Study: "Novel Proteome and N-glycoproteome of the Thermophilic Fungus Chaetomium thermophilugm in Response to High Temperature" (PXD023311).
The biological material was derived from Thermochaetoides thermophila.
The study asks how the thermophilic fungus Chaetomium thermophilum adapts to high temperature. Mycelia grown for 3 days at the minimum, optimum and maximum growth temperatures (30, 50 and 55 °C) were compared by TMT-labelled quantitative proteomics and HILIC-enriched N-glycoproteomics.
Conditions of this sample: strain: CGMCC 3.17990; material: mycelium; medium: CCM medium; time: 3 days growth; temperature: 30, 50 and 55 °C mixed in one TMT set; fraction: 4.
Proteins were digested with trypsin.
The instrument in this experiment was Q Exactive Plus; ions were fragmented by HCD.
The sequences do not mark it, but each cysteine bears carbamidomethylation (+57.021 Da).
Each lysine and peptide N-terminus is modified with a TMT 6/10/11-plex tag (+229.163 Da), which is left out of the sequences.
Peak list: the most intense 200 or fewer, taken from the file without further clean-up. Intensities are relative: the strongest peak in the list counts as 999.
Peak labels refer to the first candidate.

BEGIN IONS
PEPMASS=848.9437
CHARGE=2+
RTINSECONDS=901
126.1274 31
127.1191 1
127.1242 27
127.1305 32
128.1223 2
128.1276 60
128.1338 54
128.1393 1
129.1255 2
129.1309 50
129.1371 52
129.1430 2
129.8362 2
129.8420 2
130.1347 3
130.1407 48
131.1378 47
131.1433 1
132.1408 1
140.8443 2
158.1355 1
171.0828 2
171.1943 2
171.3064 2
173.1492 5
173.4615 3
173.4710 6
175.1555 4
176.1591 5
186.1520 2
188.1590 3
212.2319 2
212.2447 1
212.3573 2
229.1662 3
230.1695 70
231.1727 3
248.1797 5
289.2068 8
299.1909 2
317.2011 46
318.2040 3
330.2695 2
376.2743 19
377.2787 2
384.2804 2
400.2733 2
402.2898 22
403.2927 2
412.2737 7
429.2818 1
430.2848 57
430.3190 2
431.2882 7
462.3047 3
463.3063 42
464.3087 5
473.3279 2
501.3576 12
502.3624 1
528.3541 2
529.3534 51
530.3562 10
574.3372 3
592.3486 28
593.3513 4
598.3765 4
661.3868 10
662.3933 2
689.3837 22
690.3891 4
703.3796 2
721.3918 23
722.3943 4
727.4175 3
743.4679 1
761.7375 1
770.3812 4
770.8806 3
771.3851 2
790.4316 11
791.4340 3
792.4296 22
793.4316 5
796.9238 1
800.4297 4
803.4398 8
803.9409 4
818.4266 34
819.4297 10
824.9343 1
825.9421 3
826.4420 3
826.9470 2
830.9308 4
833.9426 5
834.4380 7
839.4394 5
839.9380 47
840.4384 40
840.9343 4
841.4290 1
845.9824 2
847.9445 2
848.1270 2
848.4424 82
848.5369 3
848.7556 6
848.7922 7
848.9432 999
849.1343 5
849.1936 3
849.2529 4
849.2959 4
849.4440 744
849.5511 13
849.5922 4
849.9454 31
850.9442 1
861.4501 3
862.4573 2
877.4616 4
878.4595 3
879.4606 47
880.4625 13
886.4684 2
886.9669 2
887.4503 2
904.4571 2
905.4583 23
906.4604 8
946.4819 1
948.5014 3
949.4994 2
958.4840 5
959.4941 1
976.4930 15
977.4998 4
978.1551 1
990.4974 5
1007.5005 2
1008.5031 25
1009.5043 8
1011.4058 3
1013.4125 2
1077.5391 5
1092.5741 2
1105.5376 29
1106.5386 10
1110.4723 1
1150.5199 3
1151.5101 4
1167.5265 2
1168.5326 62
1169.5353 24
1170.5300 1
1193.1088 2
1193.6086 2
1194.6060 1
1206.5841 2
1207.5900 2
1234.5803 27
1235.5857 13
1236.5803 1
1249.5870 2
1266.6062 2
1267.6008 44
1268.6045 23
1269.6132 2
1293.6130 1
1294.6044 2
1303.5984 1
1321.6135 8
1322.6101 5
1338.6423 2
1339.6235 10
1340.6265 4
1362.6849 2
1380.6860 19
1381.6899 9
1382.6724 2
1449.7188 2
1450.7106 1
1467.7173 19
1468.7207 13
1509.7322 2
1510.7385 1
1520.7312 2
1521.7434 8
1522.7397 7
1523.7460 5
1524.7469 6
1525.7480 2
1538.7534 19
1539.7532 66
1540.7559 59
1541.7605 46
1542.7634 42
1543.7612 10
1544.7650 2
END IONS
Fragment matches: 376.2743 = y1; 463.3063 = y2; 592.3486 = y3; 721.3918 = y4; 792.4296 = y5; 879.4606 = y6; 1008.5031 = y7; 1168.5326 = y8; 1267.6008 = y9; 1380.6860 = y10; 317.2011 = b1; 430.2848 = b2; 529.3534 = b3; 689.3837 = b4; 818.4266 = b5; 905.4583 = b6; 976.4930 = b7; 1105.5376 = b8; 1234.5803 = b9; 1321.6135 = b10; 574.3372 = y3-H2O; 703.3796 = y4-H2O; 861.4501 = y6-H2O; 990.4974 = y7-H2O; 1150.5199 = y8-H2O; 1151.5101 = y8-NH3; 1249.5870 = y9-H2O; 1362.6849 = y10-H2O; 412.2737 = b2-H2O; 887.4503 = b6-H2O; 958.4840 = b7-H2O; 1303.5984 = b10-H2O; 289.2068 = a1; 402.2898 = a2; 501.3576 = a3; 661.3868 = a4; 790.4316 = a5; 877.4616 = a6; 948.5014 = a7; 1077.5391 = a8; 1206.5841 = a9; 1293.6130 = a10; 839.9380 = p-H2O 2+; 848.9432 = p 2+; 230.1695 = whole tag; 126.1274 = tag reporter; 127.1191 = tag reporter; 127.1242 = tag reporter; 127.1305 = tag reporter; 128.1223 = tag reporter; 128.1276 = tag reporter; 128.1338 = tag reporter; 128.1393 = tag reporter; 129.1255 = tag reporter; 129.1309 = tag reporter; 129.1371 = tag reporter; 129.1430 = tag reporter; 130.1347 = tag reporter; 130.1407 = tag reporter; 131.1378 = tag reporter; 131.1433 = tag reporter; 132.1408 = tag reporter M+1; 231.1727 = whole tag M+1; 318.2040 = b1 M+1; 377.2787 = y1 M+1; 403.2927 = a2 M+1; 431.2882 = b2 M+1; 464.3087 = y2 M+1; 502.3624 = a3 M+1; 530.3562 = b3 M+1; 593.3513 = y3 M+1; 662.3933 = a4 M+1; 690.3891 = b4 M+1; 722.3943 = y4 M+1; 791.4340 = a5 M+1; 793.4316 = y5 M+1; 819.4297 = b5 M+1; 840.4384 = p-H2O 2+ M+1; 840.9343 = p-H2O 2+ M+2; 841.4290 = p-H2O 2+ M+3; 862.4573 = y6-H2O M+1; 878.4595 = a6 M+1; 880.4625 = y6 M+1; 906.4604 = b6 M+1; 949.4994 = a7 M+1; 959.4941 = b7-H2O M+1; 977.4998 = b7 M+1; 1009.5043 = y7 M+1; 1106.5386 = b8 M+1; 1169.5353 = y8 M+1; 1170.5300 = y8 M+2; 1207.5900 = a9 M+1; 1235.5857 = b9 M+1; 1236.5803 = b9 M+2; 1268.6045 = y9 M+1; 1269.6132 = y9 M+2; 1322.6101 = b10 M+1; 1381.6899 = y10 M+1
Peptide candidates:
1) SIVCESAEESK (0.99)
PTMs: only the fixed ones | Formula: C65[13C]8H123N15[15N]2O26S | Theoretical neutral mass: 1695.8755 Da | Precursor error: -1.6 ppm | Share of listed intensity explained: 64% | Measured neutral mass: 1695.873 Da | Specificity: one end was not made by the enzyme | Stretches of unproven order: none